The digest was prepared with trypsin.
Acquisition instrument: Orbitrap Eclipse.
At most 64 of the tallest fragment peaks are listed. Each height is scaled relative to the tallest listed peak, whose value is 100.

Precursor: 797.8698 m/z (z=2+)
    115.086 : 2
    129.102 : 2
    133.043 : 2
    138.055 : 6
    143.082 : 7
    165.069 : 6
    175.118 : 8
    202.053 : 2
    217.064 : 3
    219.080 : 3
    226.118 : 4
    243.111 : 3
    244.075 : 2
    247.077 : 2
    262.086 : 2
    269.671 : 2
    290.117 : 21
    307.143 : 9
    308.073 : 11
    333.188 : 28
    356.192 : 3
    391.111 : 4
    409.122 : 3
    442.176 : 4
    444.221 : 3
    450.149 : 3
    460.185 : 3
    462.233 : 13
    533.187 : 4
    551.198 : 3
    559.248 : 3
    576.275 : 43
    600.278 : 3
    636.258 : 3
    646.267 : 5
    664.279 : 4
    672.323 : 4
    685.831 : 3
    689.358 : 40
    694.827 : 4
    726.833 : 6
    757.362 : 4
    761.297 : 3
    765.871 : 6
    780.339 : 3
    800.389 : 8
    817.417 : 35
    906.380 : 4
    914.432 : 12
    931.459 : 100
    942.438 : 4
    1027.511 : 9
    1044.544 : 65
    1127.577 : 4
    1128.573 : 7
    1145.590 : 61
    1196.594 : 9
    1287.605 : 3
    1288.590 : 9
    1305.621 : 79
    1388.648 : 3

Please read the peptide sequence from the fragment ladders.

The precursor's neutral mass is 1593.725 Da, given m/z 797.8698 and charge 2+.

y ions: C-terminus first, starting mass water plus a proton (19.018):
y1 175.118: +156.100 = R
y3 333.188: +158.070 = a gap consistent with A + S, or G + T
y4 462.233: +129.045 = E
y5 576.275: +114.042 = N
y6 689.358: +113.083 = L/I
y7 817.417: +128.059 = Q
y8 931.459: +114.042 = N
y9 1044.544: +113.085 = L/I
y10 1145.590: +101.046 = T
y11 1305.621: +160.031 = C(+57.02)
MH+ minus the last y ion: 289.11 = residues not identified by this step

Reading from the N-terminal end, the b series starts at a proton (1.007):
b2 143.082: +142.075 = possibly A + A
b3 290.117: +147.035 = M(+15.99)
b4 450.149: +160.032 = C(+57.02)
b5 551.198: +101.049 = T
b6 664.279: +113.081 = L/I
b8 906.380: +242.101 = a gap consistent with N + Q

The steps fix [142.075]M[Oxidation]C[Carbamidomethyl]TLNQLNE[158.070]R, where a mass stands for residues that they leave open. L is written for L/I.

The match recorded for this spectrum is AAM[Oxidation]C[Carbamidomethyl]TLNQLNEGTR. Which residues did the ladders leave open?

142.075: AA, 142.074 by calculation
158.070: GT, 158.069 by calculation
Total: 1593.724 Da calculated, 1593.725 Da from the precursor.

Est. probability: 99%
Peak assignments: 931.459 = y8+; 1305.621 = y11+; 1044.544 = y9+; 1145.590 = y10+; 576.275 = y5+; 689.358 = y6+; 817.417 = y7+; 333.188 = y3+; 290.117 = b3+; 462.233 = y4+; 914.432 = y8-NH3+; 308.073 = int. M[Oxidation]C[Carbamidomethyl]; 1288.590 = y11-NH3+; 1027.511 = y9-NH3+; 175.118 = y1+; 800.389 = y7-NH3+; 1128.573 = y10-NH3+; 143.082 = b2+; 726.833 = y12++; 765.871 = parent-CH4SO++; 646.267 = b6-H2O+; 664.279 = b6+; 391.111 = int. M[Oxidation]C[Carbamidomethyl]T-H2O; 226.118 = b3-CH4SO+; 533.187 = b5-H2O+; 1127.577 = y10-H2O+; 906.380 = b8+; 551.198 = b5+; 219.080 = int. AM[Oxidation]; 444.221 = y4-H2O+; 409.122 = int. M[Oxidation]C[Carbamidomethyl]T; 450.149 = b4+; 761.297 = b7-NH3+; 356.192 = int. LNQ; 600.278 = b6-CH4SO+; 1287.605 = y11-H2O+; 243.111 = int. NQ; 559.248 = y5-NH3+; 244.075 = int. C[Carbamidomethyl]T-H2O; 262.086 = int. C[Carbamidomethyl]T; 133.043 = immonium C(cam); 115.086 = a2+